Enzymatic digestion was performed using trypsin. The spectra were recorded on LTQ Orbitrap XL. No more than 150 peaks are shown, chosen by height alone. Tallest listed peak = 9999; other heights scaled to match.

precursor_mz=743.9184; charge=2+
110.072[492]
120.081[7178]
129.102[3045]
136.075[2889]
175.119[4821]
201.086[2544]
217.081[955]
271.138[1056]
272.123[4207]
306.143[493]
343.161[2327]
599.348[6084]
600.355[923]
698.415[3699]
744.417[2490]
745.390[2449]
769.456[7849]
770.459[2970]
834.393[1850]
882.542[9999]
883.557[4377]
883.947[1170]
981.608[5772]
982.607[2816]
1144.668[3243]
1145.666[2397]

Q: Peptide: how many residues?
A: The peptide is 14 residues long.

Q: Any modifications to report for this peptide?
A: Yes, as follows: deamidation on Q2.

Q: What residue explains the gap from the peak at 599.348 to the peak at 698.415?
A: The spacing of 99.067 matches valine (V), whose residue mass is 99.068.

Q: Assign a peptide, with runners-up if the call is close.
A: AQ[+0.9840]AAYVLAVPVIDR
Estimated probability: 0.99

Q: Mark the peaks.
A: imm Y 136.075 | y1 175.119 | b2 201.086 | b3 272.123 | int AAY 306.143 | b4 343.161 | y5 599.348 | y5 iso1 600.355 | y6 698.415 | y7 769.456 | y7 iso1 770.459 | y8 882.542 | y9 981.608 | y9 iso1 982.607 | y10 1144.668 | y10 iso1 1145.666

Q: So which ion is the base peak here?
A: At m/z 882.542: y8, corresponding to the last 8 residues (LAVPVIDR), charge 1+.

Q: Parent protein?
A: Small ribosomal subunit protein bS20 (rpsT, Q88Q95), residues 47 to 60.

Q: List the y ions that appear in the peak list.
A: y1, y5, y6, y7, y8, y9 and y10.